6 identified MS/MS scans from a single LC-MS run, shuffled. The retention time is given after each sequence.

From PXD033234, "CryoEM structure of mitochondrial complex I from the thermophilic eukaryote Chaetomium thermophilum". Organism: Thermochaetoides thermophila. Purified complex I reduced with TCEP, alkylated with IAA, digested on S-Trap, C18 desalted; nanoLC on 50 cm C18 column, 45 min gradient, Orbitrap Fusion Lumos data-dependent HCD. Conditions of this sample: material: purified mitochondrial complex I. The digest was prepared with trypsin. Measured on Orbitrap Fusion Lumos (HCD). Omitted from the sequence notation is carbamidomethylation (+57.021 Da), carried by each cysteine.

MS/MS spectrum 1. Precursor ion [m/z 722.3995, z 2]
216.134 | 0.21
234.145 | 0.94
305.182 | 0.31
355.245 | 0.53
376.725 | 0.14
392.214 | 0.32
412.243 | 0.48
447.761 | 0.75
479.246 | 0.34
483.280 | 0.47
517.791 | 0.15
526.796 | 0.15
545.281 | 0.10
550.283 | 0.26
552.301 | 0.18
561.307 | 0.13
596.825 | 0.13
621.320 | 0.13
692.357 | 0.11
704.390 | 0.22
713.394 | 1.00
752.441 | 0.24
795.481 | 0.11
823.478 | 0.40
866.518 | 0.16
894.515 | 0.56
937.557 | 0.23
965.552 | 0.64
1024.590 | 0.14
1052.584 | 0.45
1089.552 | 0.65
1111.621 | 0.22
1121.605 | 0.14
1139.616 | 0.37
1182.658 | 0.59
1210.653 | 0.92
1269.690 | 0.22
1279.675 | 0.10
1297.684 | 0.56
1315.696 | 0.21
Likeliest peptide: VVRPATQAAASSASK (99%)
Marked peaks:
234.145	y_2
305.182	y_3
392.214	y_4
479.246	y_5
550.283	y_6
621.320	y_7
692.357	y_8
1089.552	y_12
545.281	y_12^2+
355.245	b_3
752.441	b_7
376.725	b_7^2+
823.478	b_8
412.243	b_8^2+
894.515	b_9
447.761	b_9^2+
965.552	b_10
483.280	b_10^2+
1052.584	b_11
526.796	b_11^2+
1139.616	b_12
1210.653	b_13
1297.684	b_14
216.134	y_2-H2O
517.791	b_11-H2O^2+
1121.605	b_12-H2O
561.307	b_12-H2O^2+
596.825	b_13-H2O^2+
1279.675	b_14-H2O
795.481	a_8
866.518	a_9
937.557	a_10
1024.590	a_11
1111.621	a_12
1182.658	a_13
1269.690	a_14
713.394	precursor-H2O^2+
tR = 22.1 min

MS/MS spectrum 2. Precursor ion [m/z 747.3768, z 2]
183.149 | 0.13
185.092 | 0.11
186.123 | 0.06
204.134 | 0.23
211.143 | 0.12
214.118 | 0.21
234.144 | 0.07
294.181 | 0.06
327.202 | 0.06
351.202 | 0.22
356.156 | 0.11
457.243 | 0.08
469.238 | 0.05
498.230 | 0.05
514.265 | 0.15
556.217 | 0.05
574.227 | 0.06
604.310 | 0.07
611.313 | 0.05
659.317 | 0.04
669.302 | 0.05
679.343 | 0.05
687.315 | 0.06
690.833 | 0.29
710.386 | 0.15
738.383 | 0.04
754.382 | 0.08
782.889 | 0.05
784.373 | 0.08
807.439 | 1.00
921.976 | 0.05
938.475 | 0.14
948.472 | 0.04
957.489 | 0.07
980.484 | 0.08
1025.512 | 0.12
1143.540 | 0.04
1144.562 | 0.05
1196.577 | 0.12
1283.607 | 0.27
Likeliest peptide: LPSGNSMPPVYFGK (99%)
Marked peaks:
204.134	y_2
351.202	y_3
514.265	y_4
710.386	y_6
807.439	y_7
938.475	y_8
1025.512	y_9
1196.577	y_11
1283.607	y_12
690.833	y_13^2+
211.143	b_2
469.238	b_5
687.315	b_7
980.484	b_10
1143.540	b_11
186.123	y_2-H2O
669.302	b_7-H2O
183.149	a_2
659.317	a_7
185.092	PS internal
294.181	PPV internal
356.156	PSGN internal
457.243	PPVY internal
574.227	PSGNSM internal
604.310	PPVYF internal
tR = 39.4 min

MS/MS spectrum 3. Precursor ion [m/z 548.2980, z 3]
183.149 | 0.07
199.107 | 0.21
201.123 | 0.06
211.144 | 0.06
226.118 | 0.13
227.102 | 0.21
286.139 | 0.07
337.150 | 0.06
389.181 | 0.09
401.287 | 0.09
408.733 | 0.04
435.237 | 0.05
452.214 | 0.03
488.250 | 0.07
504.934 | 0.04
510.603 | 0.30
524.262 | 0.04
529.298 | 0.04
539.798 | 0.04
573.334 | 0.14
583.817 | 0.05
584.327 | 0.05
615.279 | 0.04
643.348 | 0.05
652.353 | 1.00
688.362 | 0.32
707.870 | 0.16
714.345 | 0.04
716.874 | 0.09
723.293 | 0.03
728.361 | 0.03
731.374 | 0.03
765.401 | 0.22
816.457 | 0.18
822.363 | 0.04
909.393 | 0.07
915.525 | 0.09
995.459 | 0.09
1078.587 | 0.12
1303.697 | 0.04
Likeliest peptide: LPEPQYVKN[+0.9840]GDIIR (99%)
Marked peaks:
401.287	y_3
573.334	y_5
688.362	y_6
816.457	y_7
408.733	y_7^2+
915.525	y_8
1078.587	y_9
539.798	y_9^2+
1303.697	y_11
652.353	y_11^2+
435.237	y_11^3+
716.874	y_12^2+
765.401	y_13^2+
510.603	y_13^3+
211.144	b_2
728.361	b_6
643.348	y_11-H2O^2+
707.870	y_12-H2O^2+
183.149	a_2
199.107	PE-CO internal
226.118	PQ internal
227.102	PE internal
286.139	GDI internal
389.181	PQY internal
452.214	PEPQ internal
488.250	PQYV internal
615.279	PEPQY internal
714.345	PEPQYV internal
731.374	PQYVKN[+0.9840] internal
tR = 34.6 min

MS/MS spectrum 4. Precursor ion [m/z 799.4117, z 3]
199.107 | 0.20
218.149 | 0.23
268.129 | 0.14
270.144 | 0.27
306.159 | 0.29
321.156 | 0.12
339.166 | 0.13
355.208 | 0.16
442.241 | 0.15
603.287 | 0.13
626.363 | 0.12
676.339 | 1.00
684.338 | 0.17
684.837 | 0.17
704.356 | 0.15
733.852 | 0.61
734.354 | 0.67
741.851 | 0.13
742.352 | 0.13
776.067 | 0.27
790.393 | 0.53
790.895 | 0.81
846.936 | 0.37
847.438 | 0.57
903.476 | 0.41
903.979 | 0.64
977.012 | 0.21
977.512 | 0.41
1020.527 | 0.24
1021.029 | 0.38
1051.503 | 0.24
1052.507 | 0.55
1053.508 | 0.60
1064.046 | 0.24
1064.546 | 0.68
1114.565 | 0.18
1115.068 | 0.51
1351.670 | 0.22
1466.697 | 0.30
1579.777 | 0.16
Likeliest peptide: APTSSFLILN[+0.9840]GGPENRDIASHAK (99%)
Marked peaks:
218.149	y_2
355.208	y_3
442.241	y_4
626.363	y_6
1351.670	y_13
676.339	y_13^2+
1466.697	y_14
733.852	y_14^2+
1579.777	y_15
790.393	y_15^2+
846.936	y_16^2+
903.476	y_17^2+
977.012	y_18^2+
1020.527	y_19^2+
1064.046	y_20^2+
1114.565	y_21^2+
270.144	b_3
704.356	b_7
339.166	b_4-H2O
199.107	PT internal
734.354	y_14^2+ M+1
790.895	y_15^2+ M+1
847.438	y_16^2+ M+1
903.979	y_17^2+ M+1
977.512	y_18^2+ M+1
1021.029	y_19^2+ M+1
tR = 36.7 min

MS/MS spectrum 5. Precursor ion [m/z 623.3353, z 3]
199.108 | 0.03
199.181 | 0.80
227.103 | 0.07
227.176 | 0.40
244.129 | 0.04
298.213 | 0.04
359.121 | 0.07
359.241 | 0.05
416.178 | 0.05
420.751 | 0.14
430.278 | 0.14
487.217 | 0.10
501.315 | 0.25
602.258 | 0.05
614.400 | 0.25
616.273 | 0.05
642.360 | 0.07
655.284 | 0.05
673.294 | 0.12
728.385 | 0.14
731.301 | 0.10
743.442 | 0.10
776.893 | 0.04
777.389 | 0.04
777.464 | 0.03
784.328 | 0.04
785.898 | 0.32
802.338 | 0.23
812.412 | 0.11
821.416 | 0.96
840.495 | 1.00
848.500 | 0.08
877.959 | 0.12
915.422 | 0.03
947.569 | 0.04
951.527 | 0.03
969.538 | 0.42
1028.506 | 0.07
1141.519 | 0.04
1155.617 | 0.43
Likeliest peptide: LLAN[+0.9840]GDKWEPELAAAIR (99%)
Marked peaks:
359.241	y_3
430.278	y_4
501.315	y_5
614.400	y_6
743.442	y_7
840.495	y_8
420.751	y_8^2+
969.538	y_9
1155.617	y_10
642.360	y_11^2+
728.385	y_13^2+
785.898	y_14^2+
821.416	y_15^2+
877.959	y_16^2+
227.176	b_2
298.213	b_3
1028.506	b_9
951.527	y_9-H2O
776.893	y_14-H2O^2+
777.389	y_14-NH3^2+
812.412	y_15-H2O^2+
199.181	a_2
199.108	EP-CO internal
227.103	EP internal
244.129	DK internal
359.121	AN[+0.9840]GD internal
416.178	N[+0.9840]GDK internal
tR = 43.9 min

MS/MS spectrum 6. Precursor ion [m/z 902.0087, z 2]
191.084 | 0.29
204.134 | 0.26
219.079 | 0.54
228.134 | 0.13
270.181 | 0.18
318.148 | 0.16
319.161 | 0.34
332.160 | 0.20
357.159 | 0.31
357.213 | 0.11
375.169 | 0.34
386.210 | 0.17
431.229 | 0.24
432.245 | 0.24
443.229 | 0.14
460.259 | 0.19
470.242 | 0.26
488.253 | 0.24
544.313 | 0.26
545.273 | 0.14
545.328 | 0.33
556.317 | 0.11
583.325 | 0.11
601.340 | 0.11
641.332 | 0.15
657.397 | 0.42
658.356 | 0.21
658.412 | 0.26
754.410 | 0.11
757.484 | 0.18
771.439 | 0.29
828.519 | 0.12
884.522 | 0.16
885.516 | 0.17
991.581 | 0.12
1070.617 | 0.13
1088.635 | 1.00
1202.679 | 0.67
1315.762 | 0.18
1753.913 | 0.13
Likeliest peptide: SMVGLLNPYAVLLLN[+0.9840]GK (99%)
Marked peaks:
204.134	y_2
319.161	y_3
432.245	y_4
545.328	y_5
658.412	y_6
757.484	y_7
828.519	y_8
991.581	y_9
1088.635	y_10
1202.679	y_11
1315.762	y_12
219.079	b_2
318.148	b_3
375.169	b_4
488.253	b_5
601.340	b_6
357.159	b_4-H2O
470.242	b_5-H2O
583.325	b_6-H2O
191.084	a_2
460.259	a_5
228.134	LN internal
270.181	VGL internal
332.160	PYA internal
431.229	PYAV internal
544.313	PYAVL internal
657.397	PYAVLL internal
tR = 56.6 min